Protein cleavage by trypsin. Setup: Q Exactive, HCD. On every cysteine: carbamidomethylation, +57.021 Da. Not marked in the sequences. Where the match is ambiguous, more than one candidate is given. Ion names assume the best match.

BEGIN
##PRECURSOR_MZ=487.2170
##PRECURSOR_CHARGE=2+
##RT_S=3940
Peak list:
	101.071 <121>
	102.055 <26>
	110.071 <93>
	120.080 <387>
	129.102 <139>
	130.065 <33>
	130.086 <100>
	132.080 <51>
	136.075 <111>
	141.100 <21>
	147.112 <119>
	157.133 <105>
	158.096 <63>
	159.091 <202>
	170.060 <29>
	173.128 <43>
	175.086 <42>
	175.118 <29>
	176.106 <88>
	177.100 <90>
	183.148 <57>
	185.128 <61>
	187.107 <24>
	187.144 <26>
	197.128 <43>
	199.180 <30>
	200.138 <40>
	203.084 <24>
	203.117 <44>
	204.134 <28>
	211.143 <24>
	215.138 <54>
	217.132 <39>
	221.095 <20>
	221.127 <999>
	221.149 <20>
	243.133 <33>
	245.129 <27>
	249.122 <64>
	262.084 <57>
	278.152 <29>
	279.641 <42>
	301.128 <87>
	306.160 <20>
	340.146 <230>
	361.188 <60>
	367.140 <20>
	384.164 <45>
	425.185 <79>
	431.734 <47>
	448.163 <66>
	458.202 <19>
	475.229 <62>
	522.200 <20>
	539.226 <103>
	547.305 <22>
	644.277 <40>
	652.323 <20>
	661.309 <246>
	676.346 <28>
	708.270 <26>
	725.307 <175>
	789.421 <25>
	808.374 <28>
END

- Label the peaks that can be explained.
  147.11 is y1, 278.15 is y2, 425.19 is y3, 539.23 is y4, 725.31 is y5, 249.12 is b2, 129.10 is y1-H2O, 130.09 is y1-NH3, 361.19 is y3-CH4SO, 475.23 is y4-CH4SO, 522.20 is y4-NH3, 661.31 is y5-CH4SO, 808.37 is y6-CH4SO, 221.13 is a2, 262.08 is internal-NM(+15.99), 301.13 is internal-WN, 448.16 is internal-WNM(+15.99), 120.08 is imm F, 159.09 is imm W

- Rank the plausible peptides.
    TFWNM(+15.99)MK: 0.90
  TFWNMM(+15.99)K: 0.05

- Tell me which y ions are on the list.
  y1, y2, y3, y4 and y5.

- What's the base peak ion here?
  The peak at m/z 221.127 belongs to a2, i.e. the first 2 residues (TF), charge 1+, minus CO.